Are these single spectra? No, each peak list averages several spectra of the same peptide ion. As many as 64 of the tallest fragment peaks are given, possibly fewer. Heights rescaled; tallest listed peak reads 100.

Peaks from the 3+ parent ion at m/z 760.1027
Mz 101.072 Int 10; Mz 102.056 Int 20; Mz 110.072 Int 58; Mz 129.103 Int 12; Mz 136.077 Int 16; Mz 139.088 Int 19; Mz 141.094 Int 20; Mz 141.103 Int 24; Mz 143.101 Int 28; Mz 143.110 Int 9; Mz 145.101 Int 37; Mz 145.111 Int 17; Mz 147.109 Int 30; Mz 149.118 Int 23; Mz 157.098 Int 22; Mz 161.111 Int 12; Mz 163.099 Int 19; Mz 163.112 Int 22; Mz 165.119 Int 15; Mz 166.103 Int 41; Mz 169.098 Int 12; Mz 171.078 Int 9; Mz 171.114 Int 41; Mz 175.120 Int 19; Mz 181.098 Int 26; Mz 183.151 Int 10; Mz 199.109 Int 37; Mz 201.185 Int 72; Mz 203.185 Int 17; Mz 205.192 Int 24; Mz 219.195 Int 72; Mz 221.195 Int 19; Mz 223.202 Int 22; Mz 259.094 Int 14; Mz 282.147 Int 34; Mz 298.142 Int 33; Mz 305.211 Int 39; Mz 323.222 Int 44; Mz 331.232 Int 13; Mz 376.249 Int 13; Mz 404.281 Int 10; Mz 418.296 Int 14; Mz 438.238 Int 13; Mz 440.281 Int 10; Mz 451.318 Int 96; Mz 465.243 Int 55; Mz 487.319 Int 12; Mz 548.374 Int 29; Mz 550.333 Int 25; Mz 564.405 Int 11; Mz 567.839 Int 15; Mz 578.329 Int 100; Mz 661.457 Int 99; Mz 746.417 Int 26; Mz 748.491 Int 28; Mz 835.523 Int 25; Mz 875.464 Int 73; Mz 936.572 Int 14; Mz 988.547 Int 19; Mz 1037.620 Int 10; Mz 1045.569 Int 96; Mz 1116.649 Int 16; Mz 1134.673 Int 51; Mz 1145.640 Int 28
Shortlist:
  [iTRAQ8plex]-C[Carbamidomethyl]LPAELGVPTTSSPLK[iTRAQ8plex] (prob. 0.99)
PTMs: an iTRAQ 8-plex tag on the N-terminus, carbamidomethylation on C1 and an iTRAQ 8-plex tag on K16; Matched intensity: 55%; Protein match: Arginine repressor (argR, P0A6D0); Location: 68-83
Marked peaks:
y1: 451.318
y2: 564.405
y3: 661.457
y3++: 331.232
y4: 748.491
y5: 835.523
y6: 936.572
y7: 1037.620
y8: 1134.673
y8++: 567.839
b1: 465.243
b2: 578.329
b4: 746.417
b5: 875.464
b6: 988.547
b7: 1045.569
y8-H2O: 1116.649
a2: 550.333
GV-CO internal: 129.103
PA-CO internal: 141.103
GV internal: 157.098
PA internal: 169.098
LG internal: 171.114
PT-H2O internal: 181.098
PT internal: 199.109
PAE internal: 298.142
E immonium: 102.056
cleaved tag: 305.211

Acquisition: Sampled organism(s): Escherichia coli. MS2 fragmentation method: HCD.